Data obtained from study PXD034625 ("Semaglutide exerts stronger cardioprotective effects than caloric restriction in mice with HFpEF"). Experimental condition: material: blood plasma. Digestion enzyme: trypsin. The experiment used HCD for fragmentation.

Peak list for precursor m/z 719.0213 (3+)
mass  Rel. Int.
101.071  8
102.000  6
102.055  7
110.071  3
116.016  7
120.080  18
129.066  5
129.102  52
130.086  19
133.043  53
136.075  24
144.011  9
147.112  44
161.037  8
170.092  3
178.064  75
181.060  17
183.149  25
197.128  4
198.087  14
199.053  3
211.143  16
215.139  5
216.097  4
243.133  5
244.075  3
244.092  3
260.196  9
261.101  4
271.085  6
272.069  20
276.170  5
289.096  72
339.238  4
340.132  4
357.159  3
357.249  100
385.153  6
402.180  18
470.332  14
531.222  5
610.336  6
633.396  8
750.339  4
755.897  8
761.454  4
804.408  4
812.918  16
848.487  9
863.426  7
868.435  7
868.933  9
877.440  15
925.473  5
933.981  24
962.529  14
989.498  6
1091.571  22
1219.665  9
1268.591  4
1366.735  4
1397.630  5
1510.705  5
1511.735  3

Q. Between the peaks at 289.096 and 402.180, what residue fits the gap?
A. The observed gap, 113.084, agrees with the residue mass of leucine or isoleucine (L/I), 113.084.

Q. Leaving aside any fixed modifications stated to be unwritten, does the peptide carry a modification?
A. Yes, this peptide carries carbamidomethylation on C1.

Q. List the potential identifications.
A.
  C[+57.0215]QLENGSFKENSQYLPIK 0.99

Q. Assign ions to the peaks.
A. imm(Q) at 101.07, imm(E) at 102.06, imm(F) at 120.08, y1-18 at 129.10, y1-17 at 130.09, a1 at 133.04, imm(Y) at 136.08, y1 at 147.11, int LP-28 at 183.15, int SQ-18 at 198.09, int LP at 211.14, int LE-28 at 215.14, int SQ at 216.10, int LE at 243.13, int EN at 244.09, y2 at 260.20, a2 at 261.10, b2-18 at 271.09, b2-17 at 272.07, int FK at 276.17, b2 at 289.10, y3-18 at 339.24, y3 at 357.25, b3-17 at 385.15, b3 at 402.18, y4 at 470.33, b4 at 531.22, y10^2+ at 610.34, y5 at 633.40, y13^2+ at 755.90, y6 at 761.45, y14-17^2+ at 804.41, y14^2+ at 812.92, y7 at 848.49, y15-18^2+ at 868.44, y15-17^2+ at 868.93, y15^2+ at 877.44, y16-17^2+ at 925.47, y16^2+ at 933.98, y8 at 962.53, y17-17^2+ at 989.50, y9 at 1091.57, y10 at 1219.67, y11 at 1366.74